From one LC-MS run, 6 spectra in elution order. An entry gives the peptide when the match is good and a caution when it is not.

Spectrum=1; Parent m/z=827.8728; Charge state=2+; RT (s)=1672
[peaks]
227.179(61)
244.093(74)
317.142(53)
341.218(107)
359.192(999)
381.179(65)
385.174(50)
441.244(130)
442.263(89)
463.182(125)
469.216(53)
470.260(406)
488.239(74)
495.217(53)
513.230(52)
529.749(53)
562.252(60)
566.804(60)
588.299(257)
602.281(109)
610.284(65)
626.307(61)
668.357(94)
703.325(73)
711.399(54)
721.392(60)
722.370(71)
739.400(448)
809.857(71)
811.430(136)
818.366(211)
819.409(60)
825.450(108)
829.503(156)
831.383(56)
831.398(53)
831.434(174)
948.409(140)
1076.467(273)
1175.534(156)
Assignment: QSTYVQMNDPSAGEK
Chance of being right: 90%
Elemental formula: C68H107N19O27S; Theoretical neutral mass: 1653.7305 Da; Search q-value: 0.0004; Precursor neutral mass: 1653.731 Da
Fragment ions: y6+ = 588.299, y7+ = 703.325, y9+ = 948.409, y10+ = 1076.467, y11+ = 1175.534, b3+ = 317.142, b4-NH3+ = 463.182, b5-NH3+ = 562.252

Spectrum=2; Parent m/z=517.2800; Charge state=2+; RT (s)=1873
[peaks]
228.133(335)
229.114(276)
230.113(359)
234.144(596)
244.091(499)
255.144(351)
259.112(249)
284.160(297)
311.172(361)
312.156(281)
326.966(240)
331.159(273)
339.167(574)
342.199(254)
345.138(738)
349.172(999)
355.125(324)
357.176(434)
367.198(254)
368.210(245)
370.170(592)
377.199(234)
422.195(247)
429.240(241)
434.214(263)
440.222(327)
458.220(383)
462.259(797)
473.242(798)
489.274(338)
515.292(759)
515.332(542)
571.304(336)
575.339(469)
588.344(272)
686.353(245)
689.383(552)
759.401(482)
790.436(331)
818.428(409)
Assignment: LTENLLDSK at M+1
Chance of being right: 90%
Elemental formula: C44H77N11O17; Theoretical neutral mass: 1031.5499 Da; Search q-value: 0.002; Precursor neutral mass: 1032.545 Da (M+1 peak)
Fragment ions: y2+ = 234.144, y3+ = 349.172, y4+ = 462.259, y5+ = 575.339, y6+ = 689.383, y7+ = 818.428, b4+ = 458.220, b5+ = 571.304, y3-H2O+ = 331.159, internal ENL-H2O = 339.167, internal TEN = 345.138, internal ENL = 357.176

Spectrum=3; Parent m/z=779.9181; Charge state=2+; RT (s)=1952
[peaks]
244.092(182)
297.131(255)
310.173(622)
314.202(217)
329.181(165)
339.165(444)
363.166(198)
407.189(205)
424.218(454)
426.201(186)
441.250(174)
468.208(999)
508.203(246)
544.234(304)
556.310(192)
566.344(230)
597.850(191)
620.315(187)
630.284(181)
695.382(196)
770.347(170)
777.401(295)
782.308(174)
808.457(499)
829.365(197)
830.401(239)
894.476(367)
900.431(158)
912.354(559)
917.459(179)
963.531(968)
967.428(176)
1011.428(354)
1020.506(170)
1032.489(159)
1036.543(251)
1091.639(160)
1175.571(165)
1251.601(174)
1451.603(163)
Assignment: [+26.0157]-SGPAEKPMIVVNYK
Chance of being right: 40%
Precursor neutral mass: 1557.822 Da
Fragment ions: y2+ = 310.173, y3+ = 424.218, y8+ = 963.531, y9+ = 1091.639, b4+ = 339.165, b5+ = 468.208, b10+ = 1036.543, y3-NH3+ = 407.189, internal AEK = 329.181, internal PMIV = 441.250

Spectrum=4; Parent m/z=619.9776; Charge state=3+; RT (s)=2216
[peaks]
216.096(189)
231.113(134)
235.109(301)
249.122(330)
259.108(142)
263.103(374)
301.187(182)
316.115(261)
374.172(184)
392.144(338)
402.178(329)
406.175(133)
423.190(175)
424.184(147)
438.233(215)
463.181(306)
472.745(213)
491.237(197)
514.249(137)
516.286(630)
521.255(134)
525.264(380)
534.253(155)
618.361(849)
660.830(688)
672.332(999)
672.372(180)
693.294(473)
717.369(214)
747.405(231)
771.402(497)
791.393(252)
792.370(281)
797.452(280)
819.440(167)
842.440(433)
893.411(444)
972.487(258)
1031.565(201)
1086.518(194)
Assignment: EFFLSSDPHALVEHTK at M+1
Chance of being right: 85%
Elemental formula: C85H125N21O26; Theoretical neutral mass: 1855.9105 Da; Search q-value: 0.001; Precursor neutral mass: 1856.911 Da (M+1 peak)
Fragment ions: y7+ = 797.452, y9+ = 1031.565, y9++ = 516.286, y12++ = 660.830, y13++ = 717.369, b3+ = 424.184, b12++ = 672.332, b2-H2O+ = 259.108, b3-H2O+ = 406.175, a2+ = 249.122

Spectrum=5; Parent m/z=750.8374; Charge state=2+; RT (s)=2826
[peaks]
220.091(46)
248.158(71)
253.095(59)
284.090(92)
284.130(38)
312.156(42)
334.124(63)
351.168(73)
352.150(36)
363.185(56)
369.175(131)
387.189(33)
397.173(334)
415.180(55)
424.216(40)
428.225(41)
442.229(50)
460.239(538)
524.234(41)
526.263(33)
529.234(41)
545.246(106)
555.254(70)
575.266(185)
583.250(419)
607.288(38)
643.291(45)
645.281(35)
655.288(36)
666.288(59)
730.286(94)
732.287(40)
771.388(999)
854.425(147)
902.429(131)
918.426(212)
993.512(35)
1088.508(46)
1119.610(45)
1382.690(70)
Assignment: EN[-17.0265]GLWM[+15.9949]PVDPDTK
Chance of being right: 70%
Precursor neutral mass: 1499.660 Da
Fragment ions: y2+ = 248.158, y3+ = 363.185, y4+ = 460.239, y5+ = 575.266, y7+ = 771.388, y8+ = 918.426, b3+ = 284.090, b4+ = 397.173, b5+ = 583.250, b6+ = 730.286, y4-H2O+ = 442.229, y8-CH4SO+ = 854.425, b6-CH4SO+ = 666.288, a4+ = 369.175, a5+ = 555.254, internal PVD = 312.156, internal WM[+15.9949] = 334.124, internal PVDPD = 524.234

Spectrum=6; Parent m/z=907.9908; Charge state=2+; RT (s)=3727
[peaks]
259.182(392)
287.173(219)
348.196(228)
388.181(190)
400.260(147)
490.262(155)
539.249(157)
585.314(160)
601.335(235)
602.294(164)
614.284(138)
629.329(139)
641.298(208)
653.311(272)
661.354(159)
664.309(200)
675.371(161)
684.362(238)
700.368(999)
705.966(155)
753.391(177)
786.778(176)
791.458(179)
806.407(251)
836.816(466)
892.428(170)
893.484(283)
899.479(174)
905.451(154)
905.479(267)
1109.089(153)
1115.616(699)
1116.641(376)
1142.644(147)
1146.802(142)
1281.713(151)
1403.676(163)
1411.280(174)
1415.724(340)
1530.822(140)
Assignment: [+26.0157]-LFIDNAPLNPSIATFR
Chance of being right: 40%
Precursor neutral mass: 1813.967 Da
Fragment ions: y8+ = 905.479, y10+ = 1115.616, y13+ = 1415.724, b2+ = 287.173, b3+ = 400.260, b5+ = 629.329, b6+ = 700.368, y11-NH3++ = 585.314, b8-NH3+ = 893.484, a2+ = 259.182, a5+ = 601.335, precursor-NH3++ = 899.479

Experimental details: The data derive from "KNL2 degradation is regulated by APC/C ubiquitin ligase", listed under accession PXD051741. The sample under study is from Arabidopsis thaliana. Sample details: extract: IgG bead affinity purification, in-gel tryptic digest. The peptides come from proteins digested with trypsin. What were the spectra measured on? maXis.